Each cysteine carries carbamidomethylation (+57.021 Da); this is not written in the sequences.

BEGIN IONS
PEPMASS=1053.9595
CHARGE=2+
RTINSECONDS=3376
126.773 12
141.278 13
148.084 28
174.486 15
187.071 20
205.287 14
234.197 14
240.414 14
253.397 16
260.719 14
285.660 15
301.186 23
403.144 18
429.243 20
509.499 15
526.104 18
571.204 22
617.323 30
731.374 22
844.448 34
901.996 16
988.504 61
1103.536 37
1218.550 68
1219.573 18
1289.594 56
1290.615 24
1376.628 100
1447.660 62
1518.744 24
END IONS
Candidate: SEGEGEAASADDGSLNTSGAGPK - 99%
Modified residues: none | Elemental formula: C82H131N25O40 | Protein match: BRISC and BRCA1-A complex member 1 (BABAM1, Q9NWV8) | Location: 49-71 | Neutral mass: 2105.904 Da
Fragment matches:
mz,ion
301.19,y3
429.24,y5
617.32,y7
844.45,y9
988.50,y11
1103.54,y12
1218.55,y13
1289.59,y14
1376.63,y15
1447.66,y16
403.14,b4
187.07,int(EG)

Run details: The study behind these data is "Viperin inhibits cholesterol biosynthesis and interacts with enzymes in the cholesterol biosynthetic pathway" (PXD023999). Taxonomy: Homo sapiens. Conditions of this sample: strain: HEK293T; material: cells; genotype: 3x-FLAG-viperin overexpression; treatment: anti-FLAG pull-down; extract: anti-FLAG immunoprecipitation. Enzyme used for proteolysis: trypsin. Spectra were recorded on Orbitrap Fusion using HCD fragmentation.